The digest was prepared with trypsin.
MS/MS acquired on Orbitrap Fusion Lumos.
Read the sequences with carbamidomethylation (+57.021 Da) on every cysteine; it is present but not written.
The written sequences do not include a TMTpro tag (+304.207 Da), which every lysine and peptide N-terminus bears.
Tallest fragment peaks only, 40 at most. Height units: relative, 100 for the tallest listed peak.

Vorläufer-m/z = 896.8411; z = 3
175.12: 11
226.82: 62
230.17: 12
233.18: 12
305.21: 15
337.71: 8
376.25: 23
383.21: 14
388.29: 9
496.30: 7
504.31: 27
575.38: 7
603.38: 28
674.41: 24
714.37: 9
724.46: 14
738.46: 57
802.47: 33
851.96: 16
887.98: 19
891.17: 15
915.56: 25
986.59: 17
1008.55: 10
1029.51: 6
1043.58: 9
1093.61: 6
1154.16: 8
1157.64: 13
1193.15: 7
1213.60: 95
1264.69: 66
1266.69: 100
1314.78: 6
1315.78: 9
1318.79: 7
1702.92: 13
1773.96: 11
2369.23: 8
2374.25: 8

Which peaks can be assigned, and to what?
m/z 175.12: y1 +R
m/z 383.21: y3 +HA
m/z 496.30: y4 +I
m/z 714.37: y6 +SM
m/z 1029.51: y9 +SEV
m/z 1213.60: y11 +PS
m/z 1702.92: y13 +GK
m/z 851.96: y13++
m/z 1773.96: y14 +A
m/z 376.25: b1 +A
m/z 504.31: b2 +Q
m/z 603.38: b3 +V
m/z 674.41: b4 +A
m/z 802.47: b5 +Q
m/z 915.56: b6 +I
m/z 986.59: b7 +A
m/z 738.46: b9++ +GK
m/z 575.38: a3
m/z 891.17: parent-NH3+++
m/z 305.21: intact tag

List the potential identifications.
1) AQVAQIAGKPSSEVSMIHAR: very high, 99%